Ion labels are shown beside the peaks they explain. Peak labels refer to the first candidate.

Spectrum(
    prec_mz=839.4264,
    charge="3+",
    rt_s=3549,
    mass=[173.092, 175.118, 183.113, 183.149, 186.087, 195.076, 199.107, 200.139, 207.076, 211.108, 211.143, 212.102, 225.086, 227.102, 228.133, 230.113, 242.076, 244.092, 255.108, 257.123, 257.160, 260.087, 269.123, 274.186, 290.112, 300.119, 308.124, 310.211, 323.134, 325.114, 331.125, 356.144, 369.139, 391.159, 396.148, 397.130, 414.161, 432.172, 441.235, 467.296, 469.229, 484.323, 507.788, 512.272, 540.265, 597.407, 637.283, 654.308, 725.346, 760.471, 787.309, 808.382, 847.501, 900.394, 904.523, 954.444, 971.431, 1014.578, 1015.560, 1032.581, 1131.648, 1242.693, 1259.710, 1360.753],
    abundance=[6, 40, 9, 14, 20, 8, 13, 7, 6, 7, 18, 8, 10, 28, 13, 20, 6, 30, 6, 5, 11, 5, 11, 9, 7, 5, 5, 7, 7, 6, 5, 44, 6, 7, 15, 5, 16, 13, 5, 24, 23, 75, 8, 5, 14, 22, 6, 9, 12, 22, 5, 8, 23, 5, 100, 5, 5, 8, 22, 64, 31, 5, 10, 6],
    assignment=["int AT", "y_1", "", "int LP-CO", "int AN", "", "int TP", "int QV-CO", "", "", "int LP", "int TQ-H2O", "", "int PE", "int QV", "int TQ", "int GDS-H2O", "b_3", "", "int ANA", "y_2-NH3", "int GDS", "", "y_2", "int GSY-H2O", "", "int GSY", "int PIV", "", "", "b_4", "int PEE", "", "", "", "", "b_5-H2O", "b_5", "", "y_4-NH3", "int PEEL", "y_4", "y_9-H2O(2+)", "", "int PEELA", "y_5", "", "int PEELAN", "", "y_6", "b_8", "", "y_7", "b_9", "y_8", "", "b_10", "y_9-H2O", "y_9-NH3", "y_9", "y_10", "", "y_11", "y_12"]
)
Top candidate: AGDSTPEELANATQVQGSYLPIVR, probability 99%
Molecular formula: C108H174N30O39
Monoisotopic mass: 2515.2554 Da
Mass error: +0.8 ppm
Intensity explained: 84%
Bonds covered: 17 of 23
Precursor neutral mass: 2515.257 Da

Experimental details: Protein digestion was performed with trypsin. The fragments were produced by HCD.